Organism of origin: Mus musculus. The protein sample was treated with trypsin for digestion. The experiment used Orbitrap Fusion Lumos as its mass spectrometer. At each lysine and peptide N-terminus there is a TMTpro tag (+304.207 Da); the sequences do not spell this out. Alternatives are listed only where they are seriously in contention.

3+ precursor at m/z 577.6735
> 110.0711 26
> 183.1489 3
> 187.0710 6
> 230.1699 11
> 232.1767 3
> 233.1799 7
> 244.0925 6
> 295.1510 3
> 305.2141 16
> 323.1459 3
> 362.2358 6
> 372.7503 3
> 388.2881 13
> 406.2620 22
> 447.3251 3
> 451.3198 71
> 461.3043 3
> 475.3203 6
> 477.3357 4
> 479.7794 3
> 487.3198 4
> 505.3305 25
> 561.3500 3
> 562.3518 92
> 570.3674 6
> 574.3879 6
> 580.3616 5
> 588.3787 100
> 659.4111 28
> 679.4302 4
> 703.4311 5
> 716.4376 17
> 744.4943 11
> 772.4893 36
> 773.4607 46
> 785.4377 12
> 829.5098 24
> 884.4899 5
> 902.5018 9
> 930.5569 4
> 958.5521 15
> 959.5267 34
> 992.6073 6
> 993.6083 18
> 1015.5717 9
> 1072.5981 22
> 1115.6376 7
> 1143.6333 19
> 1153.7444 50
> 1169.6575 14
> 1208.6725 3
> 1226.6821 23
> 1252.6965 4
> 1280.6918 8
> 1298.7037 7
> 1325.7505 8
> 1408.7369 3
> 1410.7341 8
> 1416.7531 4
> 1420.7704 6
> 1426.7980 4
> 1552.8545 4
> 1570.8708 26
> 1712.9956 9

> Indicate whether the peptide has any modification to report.
No, there is none to report.

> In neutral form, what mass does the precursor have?
A neutral mass of 1729.999 Da follows from (m/z − 1.00728) × 3.

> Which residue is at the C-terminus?
Residue: lysine (K).

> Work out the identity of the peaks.
451.3198 -> y1 +K, 588.3787 -> y2 +H, 716.4376 -> y4 +GA, 773.4607 -> y5 +G, 902.5018 -> y6 +E, 959.5267 -> y7 +G, 1169.6575 -> y9 +PL, 1226.6821 -> y10 +G, 1325.7505 -> y11 +V, 406.2620 -> b1 +T, 505.3305 -> b2 +V, 562.3518 -> b3 +G, 659.4111 -> b4 +P, 772.4893 -> b5 +L, 829.5098 -> b6 +G, 958.5521 -> b7 +E, 1015.5717 -> b8 +G, 1072.5981 -> b9 +G, 1143.6333 -> b10 +A, 1280.6918 -> b11 +H, 570.3674 -> y2-H2O, 884.4899 -> y6-H2O, 1208.6725 -> y10-H2O, 487.3198 -> b2-H2O, 477.3357 -> a2, 744.4943 -> a5, 930.5569 -> a7, 1115.6376 -> a10, 1252.6965 -> a11, 187.0710 -> GE internal, 244.0925 -> GEG internal, 323.1459 -> GGAH internal, 110.0711 -> imm. H, 305.2141 -> intact tag

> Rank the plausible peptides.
{"TVGPLGEGGAHK": 0.99}

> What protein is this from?
Filamin-A (Flna, Q8BTM8), residues 2229 to 2240; the same sequence is also encoded elsewhere (other genes: 2).